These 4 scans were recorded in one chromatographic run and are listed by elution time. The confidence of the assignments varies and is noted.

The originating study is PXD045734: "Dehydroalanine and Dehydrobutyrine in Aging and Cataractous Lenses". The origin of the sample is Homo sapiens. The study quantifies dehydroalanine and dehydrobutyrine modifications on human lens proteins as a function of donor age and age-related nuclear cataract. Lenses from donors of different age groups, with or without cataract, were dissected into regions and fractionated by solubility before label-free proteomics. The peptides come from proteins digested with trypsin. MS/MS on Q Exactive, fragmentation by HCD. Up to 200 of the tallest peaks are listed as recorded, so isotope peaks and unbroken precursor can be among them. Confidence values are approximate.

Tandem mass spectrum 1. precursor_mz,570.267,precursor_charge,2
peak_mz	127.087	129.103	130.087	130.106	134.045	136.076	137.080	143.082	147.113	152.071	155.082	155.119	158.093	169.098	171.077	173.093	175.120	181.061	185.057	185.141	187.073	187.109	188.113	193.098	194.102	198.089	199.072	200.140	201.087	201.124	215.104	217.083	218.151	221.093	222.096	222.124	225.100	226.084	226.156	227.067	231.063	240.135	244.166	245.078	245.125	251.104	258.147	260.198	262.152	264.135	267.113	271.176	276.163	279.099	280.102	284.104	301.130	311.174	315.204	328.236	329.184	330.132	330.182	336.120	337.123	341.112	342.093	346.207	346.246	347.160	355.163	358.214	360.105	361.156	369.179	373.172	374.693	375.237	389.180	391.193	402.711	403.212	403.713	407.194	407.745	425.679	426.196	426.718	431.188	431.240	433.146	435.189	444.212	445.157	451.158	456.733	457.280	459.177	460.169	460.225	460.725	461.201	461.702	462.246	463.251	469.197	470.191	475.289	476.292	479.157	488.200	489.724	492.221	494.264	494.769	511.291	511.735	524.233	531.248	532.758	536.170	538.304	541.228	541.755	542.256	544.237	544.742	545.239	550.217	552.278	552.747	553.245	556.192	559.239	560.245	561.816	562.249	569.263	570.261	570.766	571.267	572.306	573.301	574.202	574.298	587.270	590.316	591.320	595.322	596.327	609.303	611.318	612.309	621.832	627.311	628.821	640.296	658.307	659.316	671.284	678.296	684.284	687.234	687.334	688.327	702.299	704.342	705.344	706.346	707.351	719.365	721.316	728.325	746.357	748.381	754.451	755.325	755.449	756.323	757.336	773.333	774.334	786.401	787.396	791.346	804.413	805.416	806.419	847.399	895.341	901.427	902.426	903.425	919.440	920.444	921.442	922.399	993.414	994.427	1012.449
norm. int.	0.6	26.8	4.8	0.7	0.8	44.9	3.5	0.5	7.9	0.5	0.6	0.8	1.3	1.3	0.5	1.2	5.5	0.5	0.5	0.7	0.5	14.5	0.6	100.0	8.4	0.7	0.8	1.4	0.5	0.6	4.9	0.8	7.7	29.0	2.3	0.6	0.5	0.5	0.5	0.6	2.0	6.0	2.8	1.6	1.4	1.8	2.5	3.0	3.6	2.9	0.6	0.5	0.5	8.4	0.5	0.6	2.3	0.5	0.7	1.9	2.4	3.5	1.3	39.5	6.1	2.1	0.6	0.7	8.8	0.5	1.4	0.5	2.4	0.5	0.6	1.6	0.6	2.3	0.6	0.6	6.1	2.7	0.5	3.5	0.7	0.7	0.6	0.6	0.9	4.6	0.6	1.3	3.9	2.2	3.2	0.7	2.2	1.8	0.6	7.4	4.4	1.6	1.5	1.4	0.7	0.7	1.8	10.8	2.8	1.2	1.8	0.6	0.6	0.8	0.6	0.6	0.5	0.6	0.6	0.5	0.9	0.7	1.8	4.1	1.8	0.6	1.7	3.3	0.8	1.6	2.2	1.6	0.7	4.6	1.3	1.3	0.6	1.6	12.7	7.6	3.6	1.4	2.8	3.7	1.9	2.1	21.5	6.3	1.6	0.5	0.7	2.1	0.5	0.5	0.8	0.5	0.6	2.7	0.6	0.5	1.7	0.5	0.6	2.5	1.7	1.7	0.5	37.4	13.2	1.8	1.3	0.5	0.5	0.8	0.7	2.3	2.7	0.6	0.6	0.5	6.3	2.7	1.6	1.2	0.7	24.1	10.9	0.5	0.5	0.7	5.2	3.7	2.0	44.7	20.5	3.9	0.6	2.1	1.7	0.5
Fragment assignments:
147.113 → y1
218.151 → y2
346.246 → y3
475.289 → y4
590.316 → y5
705.344 → y6
804.413 → y7
402.711 → y7 2+
919.440 → y8
460.225 → y8 2+
541.755 → y9 2+
221.093 → b2
336.120 → b3
435.189 → b4
550.217 → b5
993.414 → b9
129.103 → y1-H2O
130.087 → y1-NH3
200.140 → y2-H2O
201.124 → y2-NH3
328.236 → y3-H2O
457.280 → y4-H2O
572.306 → y5-H2O
687.334 → y6-H2O
786.401 → y7-H2O
901.427 → y8-H2O
193.098 → a2
407.194 → a4
187.109 → internal N(+0.98)V-CO
215.104 → internal N(+0.98)V
217.083 → internal DE-CO
227.067 → internal DE-H2O
231.063 → internal N(+0.98)D
240.135 → internal EK-H2O
245.078 → internal DE
251.104 → internal YN(+0.98)-CO
258.147 → internal EK
279.099 → internal YN(+0.98)
311.174 → internal EKA-H2O
329.184 → internal EKA
330.132 → internal N(+0.98)VN(+0.98)
342.093 → internal N(+0.98)DE-H2O
355.163 → internal DEK-H2O
360.105 → internal N(+0.98)DE
373.172 → internal DEK
444.212 → internal DEKA
445.157 → internal N(+0.98)VN(+0.98)D
459.177 → internal VN(+0.98)DE
488.200 → internal N(+0.98)DEK
136.076 → immonium Y
130.106 → y1-H2O 13C
137.080 → immonium Y 13C
188.113 → internal N(+0.98)V-CO 13C
194.102 → a2 13C
222.096 → b2 13C
280.102 → internal YN(+0.98) 13C
337.123 → b3 13C
403.212 → y7 2+ 13C
403.713 → y7 2+ 13C2
460.725 → y8 2+ 13C
476.292 → y4 13C
542.256 → y9 2+ 13C
591.320 → y5 13C
706.346 → y6 13C
707.351 → y6 13C2
805.416 → y7 13C
806.419 → y7 13C2
902.426 → y8-H2O 13C
903.425 → y8-H2O 13C2
920.444 → y8 13C
921.442 → y8 13C2
Interpretation: GYN(+0.98)VN(+0.98)DEKAK (99%)
Matched intensity: 77%
Measured neutral mass: 1138.519 Da

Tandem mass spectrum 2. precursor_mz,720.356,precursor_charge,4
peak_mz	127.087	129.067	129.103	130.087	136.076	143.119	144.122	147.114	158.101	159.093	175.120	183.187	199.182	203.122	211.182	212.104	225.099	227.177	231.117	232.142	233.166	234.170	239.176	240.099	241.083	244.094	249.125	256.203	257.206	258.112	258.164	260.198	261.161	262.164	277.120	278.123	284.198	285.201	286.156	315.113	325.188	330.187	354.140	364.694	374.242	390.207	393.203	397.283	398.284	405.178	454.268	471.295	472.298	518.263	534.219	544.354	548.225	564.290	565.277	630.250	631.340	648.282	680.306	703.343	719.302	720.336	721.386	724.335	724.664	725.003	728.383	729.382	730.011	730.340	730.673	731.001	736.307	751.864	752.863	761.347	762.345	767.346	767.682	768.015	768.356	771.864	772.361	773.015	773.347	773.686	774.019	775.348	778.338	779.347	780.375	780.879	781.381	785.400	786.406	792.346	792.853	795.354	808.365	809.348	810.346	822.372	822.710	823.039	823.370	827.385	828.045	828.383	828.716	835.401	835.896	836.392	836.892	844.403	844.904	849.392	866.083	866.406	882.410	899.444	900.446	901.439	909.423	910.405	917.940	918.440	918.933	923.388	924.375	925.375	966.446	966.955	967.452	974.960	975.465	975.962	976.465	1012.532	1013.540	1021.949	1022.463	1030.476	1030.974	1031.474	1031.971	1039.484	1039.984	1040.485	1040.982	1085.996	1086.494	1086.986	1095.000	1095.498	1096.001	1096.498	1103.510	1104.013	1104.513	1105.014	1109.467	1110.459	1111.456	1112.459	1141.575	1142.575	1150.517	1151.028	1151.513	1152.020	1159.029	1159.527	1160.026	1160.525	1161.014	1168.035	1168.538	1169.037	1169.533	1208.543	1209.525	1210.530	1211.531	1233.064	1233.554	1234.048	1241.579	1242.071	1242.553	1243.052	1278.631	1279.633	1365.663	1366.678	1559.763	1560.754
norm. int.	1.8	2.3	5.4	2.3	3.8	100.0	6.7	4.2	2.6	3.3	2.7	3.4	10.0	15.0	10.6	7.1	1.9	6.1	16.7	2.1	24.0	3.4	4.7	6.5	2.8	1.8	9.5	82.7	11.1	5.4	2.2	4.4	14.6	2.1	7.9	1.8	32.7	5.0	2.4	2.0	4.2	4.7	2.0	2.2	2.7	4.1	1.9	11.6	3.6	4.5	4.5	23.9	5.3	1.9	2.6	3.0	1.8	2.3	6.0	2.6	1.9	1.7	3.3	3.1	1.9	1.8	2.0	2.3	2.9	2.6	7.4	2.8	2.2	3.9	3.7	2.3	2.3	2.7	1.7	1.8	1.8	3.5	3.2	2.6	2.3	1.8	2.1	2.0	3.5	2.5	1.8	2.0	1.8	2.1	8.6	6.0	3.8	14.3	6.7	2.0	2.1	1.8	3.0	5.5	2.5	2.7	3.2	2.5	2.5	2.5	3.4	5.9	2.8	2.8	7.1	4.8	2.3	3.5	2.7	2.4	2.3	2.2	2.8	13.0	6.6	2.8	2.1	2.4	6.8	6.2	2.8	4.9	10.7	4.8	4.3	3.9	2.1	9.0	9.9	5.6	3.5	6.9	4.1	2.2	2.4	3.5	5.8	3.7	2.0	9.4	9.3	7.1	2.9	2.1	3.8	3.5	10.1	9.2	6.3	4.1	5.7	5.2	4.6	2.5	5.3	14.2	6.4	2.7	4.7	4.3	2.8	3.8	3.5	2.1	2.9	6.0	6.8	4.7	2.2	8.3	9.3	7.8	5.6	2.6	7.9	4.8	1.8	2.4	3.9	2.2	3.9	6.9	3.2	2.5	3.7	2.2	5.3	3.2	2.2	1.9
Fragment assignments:
147.114 → y1
260.198 → y2
374.242 → y3
471.295 → y4
728.383 → y6
364.694 → y6 2+
785.400 → y7
393.203 → y7 2+
899.444 → y8
1012.532 → y9
1141.575 → y10
1278.631 → y11
1365.663 → y12
751.864 → y13 2+
780.375 → y14 2+
844.403 → y15 2+
917.940 → y16 2+
974.960 → y17 2+
1039.484 → y18 2+
1103.510 → y19 2+
1168.035 → y20 2+
1241.579 → y21 2+
828.045 → y21 3+
284.198 → b2
397.283 → b3
544.354 → b4
129.103 → y1-H2O
130.087 → y1-NH3
454.268 → y4-NH3
882.410 → y8-NH3
771.864 → y14-NH3 2+
835.401 → y15-H2O 2+
835.896 → y15-NH3 2+
909.423 → y16-NH3 2+
966.446 → y17-NH3 2+
1030.476 → y18-H2O 2+
1030.974 → y18-NH3 2+
1095.000 → y19-NH3 2+
1159.029 → y20-H2O 2+
1159.527 → y20-NH3 2+
1233.064 → y21-NH3 2+
143.119 → a1
256.203 → a2
199.182 → internal II-CO
212.104 → internal PN
225.099 → internal HS
227.177 → internal II
233.166 → internal IF-CO
240.099 → internal EQ-H2O
244.094 → internal EN
249.125 → internal FE-CO
258.112 → internal EQ
261.161 → internal IF
277.120 → internal FE
315.113 → internal GPC(+57.02)
325.188 → internal PNL
354.140 → internal SHE
390.207 → internal IFE
405.178 → internal FEQ
518.263 → internal IFEQ
534.219 → internal FEQE
144.122 → a1 13C
234.170 → internal IF-CO 13C
257.206 → a2 13C
262.164 → internal IF 13C
278.123 → internal FE 13C
285.201 → b2 13C
398.284 → b3 13C
472.298 → y4 13C
729.382 → y6 13C
772.361 → y14-NH3 2+ 13C
780.879 → y14 2+ 13C
781.381 → y14 2+ 13C2
786.406 → y7 13C
828.383 → y21 3+ 13C
828.716 → y21 3+ 13C2
836.392 → y15-NH3 2+ 13C
836.892 → y15-NH3 2+ 13C2
844.904 → y15 2+ 13C
900.446 → y8 13C
918.440 → y16 2+ 13C
966.955 → y17-NH3 2+ 13C
967.452 → y17-NH3 2+ 13C2
975.465 → y17 2+ 13C
975.962 → y17 2+ 13C2
976.465 → y17 2+ 13C3
1013.540 → y9 13C
1031.474 → y18-NH3 2+ 13C
1031.971 → y18-NH3 2+ 13C2
1039.984 → y18 2+ 13C
1040.485 → y18 2+ 13C2
1040.982 → y18 2+ 13C3
1095.498 → y19-NH3 2+ 13C
1096.001 → y19-NH3 2+ 13C2
1096.498 → y19-NH3 2+ 13C3
1104.013 → y19 2+ 13C
1104.513 → y19 2+ 13C2
1105.014 → y19 2+ 13C3
1142.575 → y10 13C
1160.026 → y20-NH3 2+ 13C
1160.525 → y20-NH3 2+ 13C2
1168.538 → y20 2+ 13C
1169.037 → y20 2+ 13C2
1169.533 → y20 2+ 13C3
1242.071 → y21 2+ 13C
1279.633 → y11 13C
1366.678 → y12 13C
Interpretation: (+57.02)-IIIFEQENFQGHSHELNGPC(+57.02)PNLK (65%); none of these (35%)
Measured neutral mass: 2877.395 Da

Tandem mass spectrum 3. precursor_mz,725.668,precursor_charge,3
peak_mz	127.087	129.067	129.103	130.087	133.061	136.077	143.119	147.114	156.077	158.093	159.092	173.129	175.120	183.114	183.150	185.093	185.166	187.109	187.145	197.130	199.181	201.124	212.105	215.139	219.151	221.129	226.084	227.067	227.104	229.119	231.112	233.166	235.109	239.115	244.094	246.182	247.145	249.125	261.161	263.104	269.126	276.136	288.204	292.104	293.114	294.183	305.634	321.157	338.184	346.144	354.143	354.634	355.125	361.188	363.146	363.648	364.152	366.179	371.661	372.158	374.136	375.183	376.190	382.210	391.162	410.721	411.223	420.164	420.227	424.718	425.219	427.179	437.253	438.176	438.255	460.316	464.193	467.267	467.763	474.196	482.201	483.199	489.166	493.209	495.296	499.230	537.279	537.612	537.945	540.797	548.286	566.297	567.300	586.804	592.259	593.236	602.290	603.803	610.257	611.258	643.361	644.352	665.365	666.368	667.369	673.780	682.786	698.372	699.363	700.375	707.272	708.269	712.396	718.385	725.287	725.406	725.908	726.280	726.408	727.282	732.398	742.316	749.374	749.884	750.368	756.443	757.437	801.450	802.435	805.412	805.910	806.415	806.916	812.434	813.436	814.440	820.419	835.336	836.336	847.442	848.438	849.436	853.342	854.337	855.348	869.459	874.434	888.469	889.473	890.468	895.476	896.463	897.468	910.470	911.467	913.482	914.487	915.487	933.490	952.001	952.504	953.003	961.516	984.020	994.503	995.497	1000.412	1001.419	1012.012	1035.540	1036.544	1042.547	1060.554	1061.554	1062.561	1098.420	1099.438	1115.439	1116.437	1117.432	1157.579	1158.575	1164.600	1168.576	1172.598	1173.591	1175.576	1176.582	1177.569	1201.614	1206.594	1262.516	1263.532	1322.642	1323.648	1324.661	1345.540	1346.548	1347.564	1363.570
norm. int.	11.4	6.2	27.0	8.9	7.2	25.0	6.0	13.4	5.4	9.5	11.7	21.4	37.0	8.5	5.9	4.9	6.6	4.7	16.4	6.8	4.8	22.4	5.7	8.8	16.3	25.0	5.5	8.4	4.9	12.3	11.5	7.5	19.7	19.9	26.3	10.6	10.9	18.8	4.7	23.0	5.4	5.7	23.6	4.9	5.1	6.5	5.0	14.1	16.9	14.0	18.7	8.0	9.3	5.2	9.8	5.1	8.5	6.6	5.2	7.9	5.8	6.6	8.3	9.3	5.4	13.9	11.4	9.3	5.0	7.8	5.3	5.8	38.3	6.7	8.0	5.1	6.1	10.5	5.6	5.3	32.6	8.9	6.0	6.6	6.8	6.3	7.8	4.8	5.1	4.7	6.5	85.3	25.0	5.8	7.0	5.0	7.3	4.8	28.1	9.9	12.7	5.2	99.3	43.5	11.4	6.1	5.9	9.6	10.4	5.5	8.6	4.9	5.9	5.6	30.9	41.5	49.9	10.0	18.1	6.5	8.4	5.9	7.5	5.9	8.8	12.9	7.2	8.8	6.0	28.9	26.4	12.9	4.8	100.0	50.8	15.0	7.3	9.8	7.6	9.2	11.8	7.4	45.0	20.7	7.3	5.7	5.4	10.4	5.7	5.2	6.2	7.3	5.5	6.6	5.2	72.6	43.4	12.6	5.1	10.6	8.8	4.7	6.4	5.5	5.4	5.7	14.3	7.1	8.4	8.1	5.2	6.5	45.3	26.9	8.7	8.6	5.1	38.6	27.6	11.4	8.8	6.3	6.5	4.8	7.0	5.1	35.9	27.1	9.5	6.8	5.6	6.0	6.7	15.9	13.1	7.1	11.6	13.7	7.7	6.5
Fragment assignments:
175.120 → y1
338.184 → y2
437.253 → y3
566.297 → y4
665.365 → y5
812.434 → y6
913.482 → y7
1060.554 → y8
1175.576 → y9
1322.642 → y10
239.115 → b2
354.143 → b3
482.201 → b4
610.257 → b5
305.634 → b5 2+
363.146 → b6 2+
853.342 → b7
427.179 → b7 2+
1000.412 → b8
1115.439 → b9
1262.516 → b10
1363.570 → b11
158.093 → y1-NH3
321.157 → y2-NH3
420.227 → y3-NH3
548.286 → y4-H2O
895.476 → y7-H2O
896.463 → y7-NH3
1042.547 → y8-H2O
1157.579 → y9-H2O
464.193 → b4-H2O
593.236 → b5-NH3
707.272 → b6-H2O
354.634 → b6-NH3 2+
835.336 → b7-H2O
1098.420 → b9-NH3
1345.540 → b11-H2O
1346.548 → b11-NH3
673.780 → b11-NH3 2+
201.124 → internal VE-CO
219.151 → internal FV-CO
221.129 → internal FT-CO
229.119 → internal VE
231.112 → internal FT-H2O
235.109 → internal FD-CO
244.094 → internal N(+0.98)Q
247.145 → internal FV
249.125 → internal FT
263.104 → internal FD
276.136 → internal QF
346.144 → internal DFT-H2O
364.152 → internal DFT
376.190 → internal FVE
391.162 → internal DQF
136.077 → immonium Y
363.648 → b6 2+ 13C
438.255 → y3 13C
567.300 → y4 13C
611.258 → b5 13C
666.368 → y5 13C
667.369 → y5 13C2
708.269 → b6-H2O 13C
813.436 → y6 13C
814.440 → y6 13C2
836.336 → b7-H2O 13C
897.468 → y7-NH3 13C
914.487 → y7 13C
915.487 → y7 13C2
1001.419 → b8 13C
1061.554 → y8 13C
1062.561 → y8 13C2
1116.437 → b9 13C
1117.432 → b9 13C2
1158.575 → y9-H2O 13C
1176.582 → y9 13C
1323.648 → y10 13C
1324.661 → y10 13C2
Interpretation: HTN(+0.98)QQDQFDFTFVEVYR (95%)
Matched intensity: 58%
Measured neutral mass: 2173.982 Da

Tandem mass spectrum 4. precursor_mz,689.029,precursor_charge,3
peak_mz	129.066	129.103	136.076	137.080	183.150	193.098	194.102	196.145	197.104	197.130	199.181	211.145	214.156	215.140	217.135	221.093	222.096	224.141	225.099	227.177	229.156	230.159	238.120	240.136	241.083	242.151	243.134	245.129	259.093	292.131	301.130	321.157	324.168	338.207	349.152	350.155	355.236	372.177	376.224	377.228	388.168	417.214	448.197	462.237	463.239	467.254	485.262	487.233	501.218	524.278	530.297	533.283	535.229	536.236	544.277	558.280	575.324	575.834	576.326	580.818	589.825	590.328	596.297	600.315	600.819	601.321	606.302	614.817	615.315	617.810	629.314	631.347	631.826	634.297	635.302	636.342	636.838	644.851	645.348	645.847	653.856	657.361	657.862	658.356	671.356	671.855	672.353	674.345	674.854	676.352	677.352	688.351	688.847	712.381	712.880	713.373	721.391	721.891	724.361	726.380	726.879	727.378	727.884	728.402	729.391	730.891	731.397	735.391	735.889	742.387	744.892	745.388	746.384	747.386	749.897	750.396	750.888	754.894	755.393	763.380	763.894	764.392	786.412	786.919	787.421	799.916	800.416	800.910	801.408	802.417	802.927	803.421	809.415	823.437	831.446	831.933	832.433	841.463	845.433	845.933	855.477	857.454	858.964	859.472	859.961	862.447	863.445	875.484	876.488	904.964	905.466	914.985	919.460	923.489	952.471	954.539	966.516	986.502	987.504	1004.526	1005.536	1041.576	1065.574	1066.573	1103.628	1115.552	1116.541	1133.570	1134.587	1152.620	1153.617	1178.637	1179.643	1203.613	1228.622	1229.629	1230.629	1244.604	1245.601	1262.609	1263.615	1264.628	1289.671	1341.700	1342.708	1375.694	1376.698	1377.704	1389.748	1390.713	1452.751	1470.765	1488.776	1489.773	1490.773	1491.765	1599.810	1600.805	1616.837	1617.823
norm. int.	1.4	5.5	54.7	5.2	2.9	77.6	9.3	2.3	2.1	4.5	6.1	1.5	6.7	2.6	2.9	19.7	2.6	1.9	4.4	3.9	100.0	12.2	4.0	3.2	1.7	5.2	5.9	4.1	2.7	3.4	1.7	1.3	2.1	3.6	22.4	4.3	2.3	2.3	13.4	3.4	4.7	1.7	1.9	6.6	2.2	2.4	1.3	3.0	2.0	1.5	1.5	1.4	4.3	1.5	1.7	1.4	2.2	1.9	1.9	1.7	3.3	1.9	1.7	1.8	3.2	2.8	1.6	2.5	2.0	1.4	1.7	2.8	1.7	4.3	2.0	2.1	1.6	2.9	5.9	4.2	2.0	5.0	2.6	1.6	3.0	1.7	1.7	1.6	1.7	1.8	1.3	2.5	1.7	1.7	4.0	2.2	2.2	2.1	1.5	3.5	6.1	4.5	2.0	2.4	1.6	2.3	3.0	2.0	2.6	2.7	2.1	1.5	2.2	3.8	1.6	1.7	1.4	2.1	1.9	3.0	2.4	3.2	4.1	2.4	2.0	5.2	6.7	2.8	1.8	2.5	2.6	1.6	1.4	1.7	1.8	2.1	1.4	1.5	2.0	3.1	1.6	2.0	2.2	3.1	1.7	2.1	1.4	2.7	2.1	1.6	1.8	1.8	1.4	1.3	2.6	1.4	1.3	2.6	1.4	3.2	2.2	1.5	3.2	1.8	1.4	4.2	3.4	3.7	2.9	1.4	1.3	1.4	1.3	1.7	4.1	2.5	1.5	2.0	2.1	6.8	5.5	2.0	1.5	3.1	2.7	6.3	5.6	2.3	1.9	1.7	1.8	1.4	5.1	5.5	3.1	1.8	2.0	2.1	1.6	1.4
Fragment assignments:
229.156 → y2
376.224 → y3
676.352 → y5
763.380 → y6
862.447 → y7
1103.628 → y9
802.417 → y13 2+
858.964 → y14 2+
1004.526 → y16 2+
221.093 → b2
349.152 → b3
462.237 → b4
575.324 → b5
1203.613 → b10
1389.748 → b12
763.894 → b13 2+
845.433 → b14 2+
211.145 → y2-H2O
754.894 → b13-H2O 2+
193.098 → a2
321.157 → a3
197.104 → internal SH-CO
199.181 → internal LL-CO
214.156 → internal QL-CO
215.140 → internal LE-CO
217.135 → internal FP-CO
225.099 → internal SH
227.177 → internal LL
241.083 → internal EE-H2O
242.151 → internal QL
243.134 → internal LE
245.129 → internal FP
259.093 → internal EE
292.131 → internal YQ
301.130 → internal HY
324.168 → internal VSH
355.236 → internal QLL
372.177 → internal LEE
448.197 → internal HYF
485.262 → internal LLEE
487.233 → internal VSHY
501.218 → internal LEEE
535.229 → internal SHYF
136.076 → immonium Y
137.080 → immonium Y 13C
194.102 → a2 13C
222.096 → b2 13C
230.159 → y2 13C
350.155 → b3 13C
377.228 → y3 13C
463.239 → b4 13C
536.236 → internal SHYF 13C
677.352 → y5 13C
755.393 → b13-H2O 2+ 13C
764.392 → b13 2+ 13C
845.933 → b14 2+ 13C
859.472 → y14 2+ 13C
863.445 → y7 13C
Interpretation: GYQLLEEEKIVSHYFPL (99%)
Matched intensity: 56%
Measured neutral mass: 2064.065 Da